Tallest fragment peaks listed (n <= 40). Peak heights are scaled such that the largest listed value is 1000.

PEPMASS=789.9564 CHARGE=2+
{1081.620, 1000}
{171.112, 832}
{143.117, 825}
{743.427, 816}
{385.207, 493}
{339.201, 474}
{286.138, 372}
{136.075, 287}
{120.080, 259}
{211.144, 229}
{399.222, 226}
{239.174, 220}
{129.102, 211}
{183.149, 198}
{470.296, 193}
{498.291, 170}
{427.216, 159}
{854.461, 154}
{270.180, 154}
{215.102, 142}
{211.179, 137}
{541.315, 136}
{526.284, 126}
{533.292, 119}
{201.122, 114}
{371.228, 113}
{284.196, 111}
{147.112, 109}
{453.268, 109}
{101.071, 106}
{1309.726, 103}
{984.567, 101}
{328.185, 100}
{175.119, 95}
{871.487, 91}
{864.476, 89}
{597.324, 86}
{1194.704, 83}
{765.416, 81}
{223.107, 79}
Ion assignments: y1 +K at 147.112, y5 at 533.292, y7 +PL at 743.427, y8 +Q at 871.487, y9 +L at 984.567, y10 +P at 1081.620, y10++ at 541.315, y11 +L at 1194.704, y12 +D at 1309.726, b2 +GI at 171.112, b3 +V at 270.180, b4 +D at 385.207, b5 +L at 498.291, y1-H2O at 129.102, y2-NH3 at 201.122, y8-NH3 at 854.461, a2 at 143.117, a5 at 470.296, internal LP-CO at 183.149, internal LP at 211.144, internal VD at 215.102, internal DVA at 286.138, internal IVD at 328.185, internal PLQ at 339.201, internal PLTD at 427.216, internal PLTDV at 526.284, internal PLTDVA at 597.324, Q immonium at 101.071
Candidate: GIVDLPLQPLTDVAK
Estimated probability: 99%
Mods: none | Precursor error: -2.9 ppm | Cleavages seen: 9 of 14

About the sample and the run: The protease used was trypsin. Instrument = Q Exactive HF; fragmentation = HCD.